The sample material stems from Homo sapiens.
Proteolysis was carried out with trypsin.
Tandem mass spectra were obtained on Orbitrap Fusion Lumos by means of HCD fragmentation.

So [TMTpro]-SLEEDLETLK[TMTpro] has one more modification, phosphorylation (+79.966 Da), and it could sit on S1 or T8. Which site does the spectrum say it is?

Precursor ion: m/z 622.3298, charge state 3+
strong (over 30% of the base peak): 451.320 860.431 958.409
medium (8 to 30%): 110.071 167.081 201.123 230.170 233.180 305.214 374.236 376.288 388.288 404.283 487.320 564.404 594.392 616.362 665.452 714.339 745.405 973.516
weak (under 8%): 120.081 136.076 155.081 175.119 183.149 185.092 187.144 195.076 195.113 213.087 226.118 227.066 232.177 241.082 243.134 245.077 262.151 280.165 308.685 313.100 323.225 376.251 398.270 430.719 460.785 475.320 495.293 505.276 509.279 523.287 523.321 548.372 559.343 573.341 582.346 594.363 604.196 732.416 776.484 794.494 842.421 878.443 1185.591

S1, not T8, is consistent with y3 at 665.452, b3 at 714.339 and b5 at 958.409. The answer is S1, corresponding to [TMTpro]-S[Phospho]LEEDLETLK[TMTpro].

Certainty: firm
Fragment assignments:
227.07	ED-18 internal
243.13	LE internal
245.08	ED internal
305.21	cleaved tag
451.32	y1
487.32	b2-98
564.40	y2
616.36	b3-98
665.45	y3
714.34	b3
745.41	b4-98
776.48	y4-18
794.49	y4
860.43	b5-98
958.41	b5
973.52	b6-98